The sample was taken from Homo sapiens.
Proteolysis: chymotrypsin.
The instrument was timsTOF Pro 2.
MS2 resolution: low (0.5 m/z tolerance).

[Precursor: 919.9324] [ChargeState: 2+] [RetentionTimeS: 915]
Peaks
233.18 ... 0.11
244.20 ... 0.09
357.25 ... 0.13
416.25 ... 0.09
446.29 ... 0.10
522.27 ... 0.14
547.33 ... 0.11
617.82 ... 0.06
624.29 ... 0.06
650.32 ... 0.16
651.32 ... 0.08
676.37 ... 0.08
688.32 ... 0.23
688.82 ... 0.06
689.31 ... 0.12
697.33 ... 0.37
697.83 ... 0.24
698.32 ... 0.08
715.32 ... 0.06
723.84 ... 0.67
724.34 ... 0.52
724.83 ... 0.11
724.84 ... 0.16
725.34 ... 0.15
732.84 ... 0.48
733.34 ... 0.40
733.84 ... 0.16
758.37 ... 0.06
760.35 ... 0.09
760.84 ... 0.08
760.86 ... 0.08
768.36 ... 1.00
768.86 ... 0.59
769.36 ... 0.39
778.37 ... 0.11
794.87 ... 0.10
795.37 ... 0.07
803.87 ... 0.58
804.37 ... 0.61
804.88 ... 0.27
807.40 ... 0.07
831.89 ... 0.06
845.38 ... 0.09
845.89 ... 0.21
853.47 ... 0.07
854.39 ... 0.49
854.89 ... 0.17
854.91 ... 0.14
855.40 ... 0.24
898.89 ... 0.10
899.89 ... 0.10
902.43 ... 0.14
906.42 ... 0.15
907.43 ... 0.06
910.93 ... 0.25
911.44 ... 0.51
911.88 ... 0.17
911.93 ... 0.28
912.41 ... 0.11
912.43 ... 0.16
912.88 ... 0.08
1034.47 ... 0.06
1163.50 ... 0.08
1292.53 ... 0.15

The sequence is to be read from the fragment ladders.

The precursor ion (m/z 919.9324, charge 2+) has a neutral mass of 1837.850 Da.

y ladder, starting at 19.018 for water plus a proton, read from the C-terminus:
y2 233.18: +214.16 = a gap consistent with D + V, or L/I + T
y ion 446.29: +213.11 = a gap consistent with G + R, or N + V
y ion 547.33: +101.04 = T
y ion 676.37: +129.04 = E
Final y -> MH+: 1162.49 = a stretch of undetermined residues

b ladder as read from the N-terminus, with a proton (1.007) as the base:
b ion 522.27: +521.26 = a stretch of undetermined residues
b ion 650.32: +128.05 = K/Q
b ion 778.37: +128.05 = K/Q
b ion 906.42: +128.05 = K/Q
b ion 1034.47: +128.05 = K/Q
b ion 1163.50: +129.03 = E
b ion 1292.53: +129.03 = E

So far the sequence reads [521.26](K/Q)(K/Q)(K/Q)(K/Q)EET[213.11][214.16], with masses in place of the unread parts.

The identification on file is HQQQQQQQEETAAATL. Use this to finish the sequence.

521.26 Da is HQQQ, whose residues add up to 521.235.
213.11 Da is AAA, whose residues add up to 213.111.
214.16 Da is TL, whose residues add up to 214.132.
Total: 1837.855 Da calculated, 1837.850 Da from the precursor.

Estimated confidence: confident
Interpreted peaks: y2 233.18, y5 446.29, y6 547.33, y7 676.37, b4 522.27, b5 650.32, b6 778.37, b7 906.42, b8 1034.47, b9 1163.50, b10 1292.53, b11^2 697.33, b12^2 732.84, b13^2 768.36, b14^2 803.87, b15^2 854.39, y4-18 357.25, b6-18 760.35, prec-18^2 910.93, b5+i 651.32, b7+i 907.43